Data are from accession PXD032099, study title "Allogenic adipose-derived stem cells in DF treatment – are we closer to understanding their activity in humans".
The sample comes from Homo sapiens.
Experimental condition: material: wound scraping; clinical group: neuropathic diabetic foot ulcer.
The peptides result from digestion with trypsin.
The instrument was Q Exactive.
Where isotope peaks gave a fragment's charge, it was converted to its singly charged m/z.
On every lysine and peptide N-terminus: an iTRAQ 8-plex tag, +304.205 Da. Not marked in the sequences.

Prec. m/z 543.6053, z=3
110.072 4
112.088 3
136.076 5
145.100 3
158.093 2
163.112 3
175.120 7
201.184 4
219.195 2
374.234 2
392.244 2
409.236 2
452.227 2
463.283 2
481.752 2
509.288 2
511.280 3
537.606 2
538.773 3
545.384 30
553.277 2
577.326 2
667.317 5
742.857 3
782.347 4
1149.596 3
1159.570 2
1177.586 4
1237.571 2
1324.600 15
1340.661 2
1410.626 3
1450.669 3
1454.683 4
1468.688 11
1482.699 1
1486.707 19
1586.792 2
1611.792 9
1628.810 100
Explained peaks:
- 175.120: y1 +R
- 452.227: y3 +YN
- 553.277: y4 +T
- 667.317: y5 +N
- 782.347: y6 +D
- 1237.571: y10
- 392.244: b1 +S
- 463.283: b2 +A
- 577.326: b3 +N
- 481.752: b6(2+) +NRD
- 538.773: b7(2+) +N
- 1177.586: b8 +T
- 1340.661: b9 +Y
- 1454.683: b10 +N
- 158.093: y1-NH3
- 1159.570: b8-H2O
- 1149.596: a8
- 537.606: p-H2O(3+)
- 1628.810: p
- 112.088: R-NH3 immonium
- 136.076: Y immonium
Possible peptides:
#1 SANNRDNTYNR (confidence 0.99)
Mods: only the fixed ones
Source protein: Fibrinogen alpha chain (FGA, P02671)
Location: 119-129
Neutral mass: 1627.794 Da
Order taken from the database: N4-R5